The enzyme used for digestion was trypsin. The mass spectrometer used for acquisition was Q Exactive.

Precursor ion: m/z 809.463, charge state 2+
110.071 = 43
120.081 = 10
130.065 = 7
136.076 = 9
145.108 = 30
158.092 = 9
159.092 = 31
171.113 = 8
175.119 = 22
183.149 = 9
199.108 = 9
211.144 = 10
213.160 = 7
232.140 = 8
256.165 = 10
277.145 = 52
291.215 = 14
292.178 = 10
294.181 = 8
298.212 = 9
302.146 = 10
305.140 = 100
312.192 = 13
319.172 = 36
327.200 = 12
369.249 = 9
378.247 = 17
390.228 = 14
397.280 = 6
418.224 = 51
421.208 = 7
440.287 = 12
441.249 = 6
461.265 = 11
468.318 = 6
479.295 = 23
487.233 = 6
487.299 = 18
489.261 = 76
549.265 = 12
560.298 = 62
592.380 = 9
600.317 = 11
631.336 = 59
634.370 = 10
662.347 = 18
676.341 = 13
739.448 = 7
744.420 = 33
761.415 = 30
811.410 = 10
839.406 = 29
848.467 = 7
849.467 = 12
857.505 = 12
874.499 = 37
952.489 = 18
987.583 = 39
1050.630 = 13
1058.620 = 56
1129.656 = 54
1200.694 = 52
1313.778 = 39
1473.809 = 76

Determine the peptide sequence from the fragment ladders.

Since the precursor at m/z 809.463 has charge 2+, its neutral mass is 1616.911 Da.

Start at 19.018 (water plus a proton) and follow the y series from the C-terminus:
y1 175.119: +156.101 = R
y2 232.140: +57.021 = G
y3 319.172: +87.032 = S
y5 549.265: +230.093 = maybe E + T, or M + V; order not shown
y6 662.347: +113.082 = L/I
y7 761.415: +99.068 = V
y8 874.499: +113.084 = L/I
y9 987.583: +113.084 = L/I
y10 1058.620: +71.037 = A
y11 1129.656: +71.036 = A
y12 1200.694: +71.038 = A
y13 1313.778: +113.084 = L/I
Gap between the last y ion and the whole peptide (MH+): 304.14 = C(+57.02) with the terminal +144.10

b series (read from the N-terminus; start 1.007, a proton):
b1 305.140: +304.133 = C(+57.02) with the terminal +144.10
b2 418.224: +113.084 = L/I
b3 489.261: +71.037 = A
b4 560.298: +71.037 = A
b5 631.336: +71.038 = A
b6 744.420: +113.084 = L/I
b7 857.505: +113.085 = L/I

That gives (itraq4)-C(cam)LAAALLVL(230.093 Da)SGR; these steps do not settle the rest. Read L as L or I.

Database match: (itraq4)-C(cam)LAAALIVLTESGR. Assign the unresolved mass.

Gap 230.093 -> TE (230.090)
Calculated mass 1616.904 Da; observed 1616.911 Da.

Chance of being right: 99%
Ions assigned: 145.108 is tag ion, 158.092 is y1-NH3, 175.119 is y1, 213.160 is IV internal, 232.140 is y2, 256.165 is LAA internal, 277.145 is a1, 298.212 is ALI internal, 302.146 is y3-NH3, 305.140 is b1, 319.172 is y3, 327.200 is LAAA internal, 369.249 is AALI internal, 390.228 is a2, 397.280 is ALIV internal, 418.224 is b2, 461.265 is a3, 489.261 is b3, 549.265 is y5, 560.298 is b4, 631.336 is b5, 662.347 is y6, 744.420 is b6, 761.415 is y7, 857.505 is b7, 874.499 is y8, 987.583 is y9, 1058.620 is y10, 1129.656 is y11, 1200.694 is y12, 1313.778 is y13